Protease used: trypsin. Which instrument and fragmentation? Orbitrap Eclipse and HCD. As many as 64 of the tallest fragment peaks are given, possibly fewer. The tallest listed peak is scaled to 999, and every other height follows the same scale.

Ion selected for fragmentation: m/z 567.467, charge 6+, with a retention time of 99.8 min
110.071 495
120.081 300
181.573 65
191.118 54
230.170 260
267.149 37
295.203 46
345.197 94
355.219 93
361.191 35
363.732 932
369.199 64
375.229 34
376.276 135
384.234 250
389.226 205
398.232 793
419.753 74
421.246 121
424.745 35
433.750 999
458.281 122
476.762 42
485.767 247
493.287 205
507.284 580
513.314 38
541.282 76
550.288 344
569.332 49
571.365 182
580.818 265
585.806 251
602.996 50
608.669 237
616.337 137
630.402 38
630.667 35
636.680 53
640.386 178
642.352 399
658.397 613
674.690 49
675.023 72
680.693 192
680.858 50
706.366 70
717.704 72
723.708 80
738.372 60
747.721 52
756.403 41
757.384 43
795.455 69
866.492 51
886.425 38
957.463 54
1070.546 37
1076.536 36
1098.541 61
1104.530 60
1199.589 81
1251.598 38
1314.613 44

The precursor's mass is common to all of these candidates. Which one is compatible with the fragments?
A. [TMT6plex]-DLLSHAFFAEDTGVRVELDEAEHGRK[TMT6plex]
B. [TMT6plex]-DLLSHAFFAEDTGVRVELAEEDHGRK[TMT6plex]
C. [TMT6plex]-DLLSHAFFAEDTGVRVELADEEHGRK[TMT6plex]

B - [TMT6plex]-DLLSHAFFAEDTGVRVELAEEDHGRK[TMT6plex].

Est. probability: 0.99
Fragment annotation:
376.276: y1+
295.203: y3++
363.732: y4++
421.246: y5++
485.767: y6++
550.288: y7++
585.806: y8++
642.352: y9++
756.403: y11++
608.669: y14+++
680.693: y16+++
723.708: y17+++
345.197: b1+
458.281: b2+
571.365: b3+
658.397: b4+
795.455: b5+
398.232: b5++
866.492: b6+
433.750: b6++
507.284: b7++
580.818: b8++
616.337: b9++
680.858: b10++
738.372: b11++
706.366: b17+++
355.219: y4-NH3++
476.762: y6-H2O++
541.282: y7-H2O++
1076.536: y17-NH3++
640.386: b4-H2O+
389.226: b5-H2O++
424.745: b6-H2O++
630.402: a4+
110.071: imm(H)
120.081: imm(F)
230.170: whole tag